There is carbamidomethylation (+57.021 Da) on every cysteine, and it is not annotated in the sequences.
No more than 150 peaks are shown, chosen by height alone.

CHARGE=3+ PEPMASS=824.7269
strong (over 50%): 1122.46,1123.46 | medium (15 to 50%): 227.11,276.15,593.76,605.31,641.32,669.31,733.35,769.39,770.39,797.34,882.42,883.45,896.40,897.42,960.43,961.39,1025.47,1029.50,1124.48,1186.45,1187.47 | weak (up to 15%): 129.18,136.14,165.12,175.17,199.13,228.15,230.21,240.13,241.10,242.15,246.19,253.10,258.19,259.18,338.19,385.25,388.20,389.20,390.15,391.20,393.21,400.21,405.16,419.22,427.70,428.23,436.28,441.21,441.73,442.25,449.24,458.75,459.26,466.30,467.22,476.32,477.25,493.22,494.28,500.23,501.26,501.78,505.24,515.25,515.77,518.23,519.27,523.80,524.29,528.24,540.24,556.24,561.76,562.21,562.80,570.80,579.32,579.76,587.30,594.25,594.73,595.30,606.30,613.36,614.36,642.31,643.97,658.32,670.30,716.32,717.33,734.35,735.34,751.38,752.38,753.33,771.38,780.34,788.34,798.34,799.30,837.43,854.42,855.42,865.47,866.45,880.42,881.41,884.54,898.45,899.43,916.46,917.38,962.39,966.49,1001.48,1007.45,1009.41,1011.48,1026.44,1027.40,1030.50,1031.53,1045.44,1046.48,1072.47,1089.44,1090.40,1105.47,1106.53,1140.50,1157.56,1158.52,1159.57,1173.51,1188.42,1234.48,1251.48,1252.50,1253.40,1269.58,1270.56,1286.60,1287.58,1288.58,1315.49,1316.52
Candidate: IKDHFQLFQEPEYQEM(ox)FAR, 99%
PTMs: oxidation on M16; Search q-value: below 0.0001; Source protein: Nitrogenase molybdenum-iron protein beta chain (nifK, O84930); Observed mass: 2471.159 Da
Peak annotations:
1186.45 y9
1187.47 y9 isotope
769.39 b6
797.34 y6
882.42 b7
960.43 y7
593.76 y9++
669.31 y5
1029.50 b8
883.45 b7 isotope
641.32 b5
770.39 b6 isotope
961.39 y7 isotope
1030.50 b8 isotope
1089.44 y8
798.34 y6 isotope
476.32 b4-H2O
1286.60 b10
1157.56 b9
540.24 y4
441.73 b7++
752.38 b6-NH3
780.34 y6-NH3
916.46 y14++
393.21 y3
175.17 y1
1315.49 y10
670.30 y5 isotope
579.32 b9++
136.14 imm Y
1011.48 b8-H2O
494.28 b4
246.19 y2
1072.47 y8-NH3
1316.52 y10 isotope
865.47 b7-NH3
658.32 y10++
751.38 b6-H2O

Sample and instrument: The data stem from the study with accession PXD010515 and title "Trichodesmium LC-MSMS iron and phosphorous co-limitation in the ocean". The sample analysed here came from Trichodesmium erythraeum IMS101. Proteolysis: trypsin. The experiment used Orbitrap Fusion as its mass spectrometer. Low-resolution MS/MS; allow 0.5 m/z on fragment masses.